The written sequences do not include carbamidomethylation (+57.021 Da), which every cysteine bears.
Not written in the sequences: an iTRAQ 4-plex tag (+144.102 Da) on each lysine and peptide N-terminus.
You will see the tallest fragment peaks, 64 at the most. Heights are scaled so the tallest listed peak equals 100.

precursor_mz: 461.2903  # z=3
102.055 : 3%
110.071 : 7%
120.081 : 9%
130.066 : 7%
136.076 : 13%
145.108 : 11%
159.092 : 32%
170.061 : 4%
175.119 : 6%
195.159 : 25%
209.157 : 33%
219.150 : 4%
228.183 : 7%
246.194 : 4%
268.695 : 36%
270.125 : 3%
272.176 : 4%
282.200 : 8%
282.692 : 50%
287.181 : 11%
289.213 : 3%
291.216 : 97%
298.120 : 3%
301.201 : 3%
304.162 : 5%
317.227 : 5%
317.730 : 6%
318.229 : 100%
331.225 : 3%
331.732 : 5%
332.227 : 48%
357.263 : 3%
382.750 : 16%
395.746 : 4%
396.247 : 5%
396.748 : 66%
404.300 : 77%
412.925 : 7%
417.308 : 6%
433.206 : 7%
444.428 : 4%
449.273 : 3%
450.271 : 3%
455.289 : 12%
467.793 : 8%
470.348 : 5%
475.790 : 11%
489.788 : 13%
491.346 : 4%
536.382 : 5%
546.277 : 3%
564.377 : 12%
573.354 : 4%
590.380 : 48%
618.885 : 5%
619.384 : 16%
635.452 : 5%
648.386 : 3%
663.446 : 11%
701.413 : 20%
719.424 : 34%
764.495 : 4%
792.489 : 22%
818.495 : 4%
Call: KFVEWLK - 0.99
Mods: only the fixed ones | Elemental formula: C60[13C]9H108N13[15N]3O13 | Theoretical neutral mass: 1380.8495 Da | Organism: Homo sapiens | Neutral mass: 1380.849 Da
Fragment annotation: {"Imm-E": 102.06, "Imm-F": 120.08, "intact tag": 145.11, "Imm-W": 159.09, "b1^2+": 209.16, "b2^2+": 282.69, "y3-NH3^2+": 287.18, "y1": 291.22, "b3^2+": 332.23, "b4^2+": 396.75, "y2": 404.30, "b1": 417.31, "p-H2O^3+": 455.29, "b5^2+": 489.79, "a2": 536.38, "b2": 564.38, "y3-NH3": 573.35, "y3": 590.38, "a3": 635.45, "b3": 663.45, "y4-H2O": 701.41, "y4": 719.42, "a4": 764.50, "b4": 792.49, "y5": 818.50}

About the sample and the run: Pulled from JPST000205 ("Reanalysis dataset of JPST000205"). Organism: Homo sapiens. Recorded for this sample: strain: HCT116; material: cells; health: colorectal cancer; itraq mix: metastatic clone (116, 117) vs non-metastatic parent clone (114, 115). The proteins underwent trypsin digestion. Run on LTQ Orbitrap Velos.